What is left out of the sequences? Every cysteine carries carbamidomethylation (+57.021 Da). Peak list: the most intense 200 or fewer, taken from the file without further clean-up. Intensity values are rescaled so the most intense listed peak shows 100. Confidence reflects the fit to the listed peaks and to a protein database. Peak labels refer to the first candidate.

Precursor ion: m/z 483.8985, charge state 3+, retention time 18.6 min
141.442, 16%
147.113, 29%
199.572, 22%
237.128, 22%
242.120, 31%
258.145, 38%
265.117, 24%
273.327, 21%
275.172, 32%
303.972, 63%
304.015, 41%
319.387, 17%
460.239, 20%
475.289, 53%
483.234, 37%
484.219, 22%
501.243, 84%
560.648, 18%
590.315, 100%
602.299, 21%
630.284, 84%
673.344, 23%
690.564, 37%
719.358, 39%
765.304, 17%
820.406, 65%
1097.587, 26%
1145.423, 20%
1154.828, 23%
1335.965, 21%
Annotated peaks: 147.11 -> y1, 242.12 -> b4-H2O²⁺, 258.15 -> y2-NH3, 275.17 -> y2, 475.29 -> y4, 501.24 -> b4, 590.32 -> y5, 630.28 -> b5, 719.36 -> y6, 820.41 -> y7
Match: DRQTETEDSLQK (0.99)
Modifications: none
Backbone bonds with an ion: 7 of 11
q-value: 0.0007
From protein: Guanylate kinase (guk1b, A0AB32U008)
Position in protein: 162-173
Species: Danio rerio

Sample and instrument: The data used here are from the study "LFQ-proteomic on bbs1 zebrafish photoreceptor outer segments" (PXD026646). Species sampled: Danio rerio. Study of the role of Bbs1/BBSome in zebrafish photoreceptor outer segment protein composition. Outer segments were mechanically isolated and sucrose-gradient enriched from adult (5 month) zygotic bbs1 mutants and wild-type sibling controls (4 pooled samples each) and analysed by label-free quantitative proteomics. Sample details: material: photoreceptor outer segments (retina); genotype: wild type sibling; time: adult, 5 months; extract: sucrose gradient enriched outer segments. For digestion, trypsin was used. Fragment spectra were generated by HCD and measured on Q Exactive HF.